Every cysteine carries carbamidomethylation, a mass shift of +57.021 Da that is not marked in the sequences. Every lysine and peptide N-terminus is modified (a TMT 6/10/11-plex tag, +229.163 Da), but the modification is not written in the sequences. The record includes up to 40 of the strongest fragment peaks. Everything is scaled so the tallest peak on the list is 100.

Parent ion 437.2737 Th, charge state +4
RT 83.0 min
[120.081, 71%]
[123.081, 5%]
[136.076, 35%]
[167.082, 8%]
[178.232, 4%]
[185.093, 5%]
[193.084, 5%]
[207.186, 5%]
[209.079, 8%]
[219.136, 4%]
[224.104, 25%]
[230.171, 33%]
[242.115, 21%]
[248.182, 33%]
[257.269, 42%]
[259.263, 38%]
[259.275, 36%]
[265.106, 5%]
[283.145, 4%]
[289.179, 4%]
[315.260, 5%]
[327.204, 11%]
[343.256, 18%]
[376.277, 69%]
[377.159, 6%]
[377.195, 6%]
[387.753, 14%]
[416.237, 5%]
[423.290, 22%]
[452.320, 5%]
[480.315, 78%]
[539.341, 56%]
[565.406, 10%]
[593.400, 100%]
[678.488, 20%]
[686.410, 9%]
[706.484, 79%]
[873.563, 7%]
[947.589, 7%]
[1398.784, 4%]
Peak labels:
y1	376.277
y2	539.341
y3	686.410
y8^4	289.179
b1	343.256
b2	480.315
b3	593.400
b4	706.484
b7	947.589
a1	315.260
a2	452.320
a3	565.406
a4	678.488
internal PS-H2O	167.082
internal PS	185.093
internal PSG-H2O	224.104
internal PSG	242.115
F immonium	120.081
Y immonium	136.076
intact tag	230.171
Proposed sequence: LHLIPSGIFYK
Assignment confidence: almost certain
Runners-up: none in contention
Modifications: only the fixed ones
Formula: C80[13C]8H138N16[15N]2O18
Calculated mass: 1745.0646 Da
Share of listed intensity explained: 71%
Backbone bonds with an ion: 8 of 10
Protein match: Adenylosuccinate synthetase (purA, P29726)
Location: 52-62
Protein's organism: Bacillus subtilis
Observed mass: 1745.066 Da
Order not shown by the fragments: P5-G7

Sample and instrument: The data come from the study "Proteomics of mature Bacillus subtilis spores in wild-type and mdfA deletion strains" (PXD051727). The sample material stems from Bacillus subtilis PY79. Sample conditions: strain: PY79; material: mature spores; extract: high pH reversed-phase peptide fraction; fraction: 8. The sample was digested using trypsin. The measurements were made on Orbitrap Fusion.